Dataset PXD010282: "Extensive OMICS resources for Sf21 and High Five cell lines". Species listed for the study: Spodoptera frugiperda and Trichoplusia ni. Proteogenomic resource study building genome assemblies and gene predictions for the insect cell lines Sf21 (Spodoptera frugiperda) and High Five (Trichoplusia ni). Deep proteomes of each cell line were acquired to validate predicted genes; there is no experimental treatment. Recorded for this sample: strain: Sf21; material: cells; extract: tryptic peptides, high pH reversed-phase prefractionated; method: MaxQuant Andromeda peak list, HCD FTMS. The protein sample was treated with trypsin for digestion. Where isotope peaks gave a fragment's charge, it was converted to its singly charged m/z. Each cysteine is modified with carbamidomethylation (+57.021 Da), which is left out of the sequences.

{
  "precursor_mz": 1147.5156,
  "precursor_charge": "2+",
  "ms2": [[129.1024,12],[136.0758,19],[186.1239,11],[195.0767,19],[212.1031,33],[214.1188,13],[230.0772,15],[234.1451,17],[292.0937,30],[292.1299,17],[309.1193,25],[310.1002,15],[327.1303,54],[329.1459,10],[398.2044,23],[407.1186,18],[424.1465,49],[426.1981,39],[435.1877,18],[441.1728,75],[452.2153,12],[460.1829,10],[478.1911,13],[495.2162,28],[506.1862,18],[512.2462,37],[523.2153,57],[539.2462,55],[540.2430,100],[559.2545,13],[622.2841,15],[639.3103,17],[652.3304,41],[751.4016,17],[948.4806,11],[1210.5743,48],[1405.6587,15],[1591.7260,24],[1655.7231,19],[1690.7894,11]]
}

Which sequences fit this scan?
NPDNVVGEGSDPTNM[Oxidation]VISW[Dioxidation]SK
Reliability: very likely, 90%

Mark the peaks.
| m/z | ion |
|---|---|
| 540.2430 | b5 |
| 441.1728 | b4 |
| 523.2153 | b5-NH3 |
| 539.2462 | y4 |
| 327.1303 | b3 |
| 424.1465 | b4-NH3 |
| 1210.5743 | y10 |
| 652.3304 | y5 |
| 426.1981 | internal PDNV |
| 512.2462 | a5 |
| 212.1031 | b2 |
| 309.1193 | b3-H2O |
| 1591.7260 | y15-CH4SO |
| 1655.7231 | y15 |
| 195.0767 | b2-NH3 |
| 435.1877 | y3-NH3 |
| 639.3103 | b6 |
| 234.1451 | y2 |
| 751.4016 | y6 |
| 622.2841 | b6-NH3 |
| 1405.6587 | y13-CH4SO |
| 230.0772 | internal DN |
| 310.1002 | b3-NH3 |
| 559.2545 | internal PTNM[Oxidation]V |
| 214.1188 | internal NV |
| 452.2153 | y3 |
| 129.1024 | y1-H2O |
| 1690.7894 | y16-CH4SO |
| 948.4806 | y8-CH4SO |
| 186.1239 | internal NV-CO |
| 329.1459 | internal DNV |
| 460.1829 | internal PTNM[Oxidation] |

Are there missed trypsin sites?
Count: 0.

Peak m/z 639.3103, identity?
You are looking at b6 at m/z 639.3103, which corresponds to the first 6 residues (NPDNVV), charge 1+.

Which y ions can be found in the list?
y2, y3, y4, y5, y6, y10 and y15.

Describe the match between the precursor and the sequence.
The calculated m/z is 1147.5157, so the error is -0.1 ppm.